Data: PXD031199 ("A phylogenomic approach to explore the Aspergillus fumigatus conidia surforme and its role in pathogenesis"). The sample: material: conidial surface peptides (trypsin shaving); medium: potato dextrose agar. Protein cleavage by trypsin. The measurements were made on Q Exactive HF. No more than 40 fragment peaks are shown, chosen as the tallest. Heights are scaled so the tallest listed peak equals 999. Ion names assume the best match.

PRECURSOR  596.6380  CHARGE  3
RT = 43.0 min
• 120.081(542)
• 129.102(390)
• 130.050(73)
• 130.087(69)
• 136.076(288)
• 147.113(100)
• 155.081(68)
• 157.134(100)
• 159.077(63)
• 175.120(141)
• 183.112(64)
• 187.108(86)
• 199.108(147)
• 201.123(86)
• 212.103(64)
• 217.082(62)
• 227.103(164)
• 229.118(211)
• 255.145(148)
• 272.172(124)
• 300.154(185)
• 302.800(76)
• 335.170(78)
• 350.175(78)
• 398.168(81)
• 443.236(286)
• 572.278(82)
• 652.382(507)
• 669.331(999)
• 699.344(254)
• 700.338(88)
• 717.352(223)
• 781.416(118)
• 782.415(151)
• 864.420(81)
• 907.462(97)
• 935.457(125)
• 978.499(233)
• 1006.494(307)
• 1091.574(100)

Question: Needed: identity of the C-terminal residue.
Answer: R, that is, arginine.

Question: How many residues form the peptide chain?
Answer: A total of 17 residues.

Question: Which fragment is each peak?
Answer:
* 175.120 = y1 +R
* 272.172 = y2 +P
* 443.236 = y4 +GN
* 572.278 = y5 +E
* 669.331 = y6 +P
* 335.170 = y6^2
* 782.415 = y7 +I
* 717.352 = b7
* 864.420 = b8 +F
* 935.457 = b9 +A
* 1006.494 = b10 +A
* 255.145 = y2-17
* 907.462 = y9-17
* 699.344 = b7-18
* 350.175 = b7-18^2
* 978.499 = a10
* 199.108 = internal-PT
* 212.103 = internal-NP
* 227.103 = internal-PE
* 398.168 = internal-PEGN
* 120.081 = imm F

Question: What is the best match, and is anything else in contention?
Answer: RTSSPTSFAAIPEGNPR
ID confidence: secure, 99%
Lower-ranked matches: none close

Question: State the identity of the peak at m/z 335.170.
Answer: m/z 335.170 = y6^2; the last 6 residues (PEGNPR), charge 2+.

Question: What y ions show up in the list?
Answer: y1, y2, y4, y5, y6 and y7.

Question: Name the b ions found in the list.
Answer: b7, b8, b9 and b10.